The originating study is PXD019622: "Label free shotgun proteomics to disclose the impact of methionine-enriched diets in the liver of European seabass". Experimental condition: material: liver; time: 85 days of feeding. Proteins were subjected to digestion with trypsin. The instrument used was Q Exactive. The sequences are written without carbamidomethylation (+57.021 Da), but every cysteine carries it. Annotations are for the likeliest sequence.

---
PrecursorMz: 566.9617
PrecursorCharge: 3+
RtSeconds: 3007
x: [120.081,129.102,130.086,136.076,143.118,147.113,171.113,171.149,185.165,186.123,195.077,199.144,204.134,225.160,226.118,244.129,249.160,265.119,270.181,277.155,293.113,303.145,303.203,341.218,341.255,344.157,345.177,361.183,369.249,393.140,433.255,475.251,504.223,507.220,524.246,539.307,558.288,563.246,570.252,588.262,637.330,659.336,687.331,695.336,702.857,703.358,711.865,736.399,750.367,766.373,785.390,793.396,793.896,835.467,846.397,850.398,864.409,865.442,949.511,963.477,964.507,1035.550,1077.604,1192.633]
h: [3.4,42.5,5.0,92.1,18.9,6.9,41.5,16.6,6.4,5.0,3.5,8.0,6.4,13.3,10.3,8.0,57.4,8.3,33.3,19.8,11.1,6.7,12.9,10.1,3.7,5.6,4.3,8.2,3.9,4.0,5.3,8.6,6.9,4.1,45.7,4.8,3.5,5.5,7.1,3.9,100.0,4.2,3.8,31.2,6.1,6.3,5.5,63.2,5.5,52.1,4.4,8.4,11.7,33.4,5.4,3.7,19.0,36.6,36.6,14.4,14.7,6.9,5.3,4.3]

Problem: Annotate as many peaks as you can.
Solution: y3 +RGE = 361.183; y4 +Y = 524.246; y5 +I = 637.330; y6 +V = 736.399; y7 +V = 835.467; y8 +N = 949.511; y9 +K = 1077.604; y9++ = 539.307; y10 +D = 1192.633; y12++ +ET = 711.865; y13++ +Y = 793.396; b2 +IY = 277.155; b6 = 750.367; b7 +N = 864.409; b8 +V = 963.477; y3-NH3 = 344.157; y4-NH3 = 507.220; y12-H2O++ = 702.857; y12-NH3++ = 703.358; b7-H2O = 846.397; a2 = 249.160; VV-CO internal = 171.149; VV internal = 199.144; DK internal = 244.129; YE-CO internal = 265.119; YE internal = 293.113; TDK internal = 345.177; IYR internal = 433.255; immonium Y = 136.076; y13++ isotope = 793.896

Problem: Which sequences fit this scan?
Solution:
  IYETDKNVVIYRGE [high, 99%]